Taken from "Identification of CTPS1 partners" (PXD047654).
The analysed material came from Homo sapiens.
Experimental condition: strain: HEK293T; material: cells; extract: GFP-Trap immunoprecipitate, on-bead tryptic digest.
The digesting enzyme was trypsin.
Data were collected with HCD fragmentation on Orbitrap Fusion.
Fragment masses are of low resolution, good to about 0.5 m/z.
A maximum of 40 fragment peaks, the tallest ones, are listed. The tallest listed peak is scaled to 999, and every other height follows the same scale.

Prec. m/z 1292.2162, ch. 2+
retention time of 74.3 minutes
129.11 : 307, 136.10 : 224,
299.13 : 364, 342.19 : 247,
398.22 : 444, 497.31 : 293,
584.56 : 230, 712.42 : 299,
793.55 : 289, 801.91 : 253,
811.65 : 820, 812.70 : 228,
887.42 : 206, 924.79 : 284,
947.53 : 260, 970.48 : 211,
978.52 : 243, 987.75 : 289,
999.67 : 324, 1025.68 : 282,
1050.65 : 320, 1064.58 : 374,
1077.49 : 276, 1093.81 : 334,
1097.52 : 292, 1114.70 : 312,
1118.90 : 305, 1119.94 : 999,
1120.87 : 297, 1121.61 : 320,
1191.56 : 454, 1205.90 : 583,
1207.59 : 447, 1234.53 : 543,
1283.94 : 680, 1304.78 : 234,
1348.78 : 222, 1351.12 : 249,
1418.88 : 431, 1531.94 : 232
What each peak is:
m/z 1191.56: y12
m/z 1304.78: y13 +L
m/z 1418.88: y14 +N
m/z 1531.94: y15 +I
m/z 887.42: y17²⁺ +LQ
m/z 1093.81: y21²⁺
m/z 299.13: b3 +ALN
m/z 398.22: b4 +V
m/z 497.31: b5 +V
m/z 712.42: b7 +QS
m/z 811.65: b8 +V
m/z 924.79: b9 +L
m/z 129.11: y1-H2O
m/z 793.55: b8-H2O
m/z 812.70: b8 13C
Hits:
1) ALNVVQSVLQINLSNSTNRGSVAAK: fairly high
Elemental formula: C109H191N35O37 | Monoisotopic mass: 2582.4140 Da | Error: +1.5 ppm | Matched intensity: 37% | Bonds covered: 10 of 24 | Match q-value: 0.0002 | Protein match: Nucleolar protein 8 (NOL8, Q76FK4) | Protein positions: 915-939 | Neutral mass: 2582.418 Da | Order not shown by the fragments: A1-N3, Q6-S7, S14-K25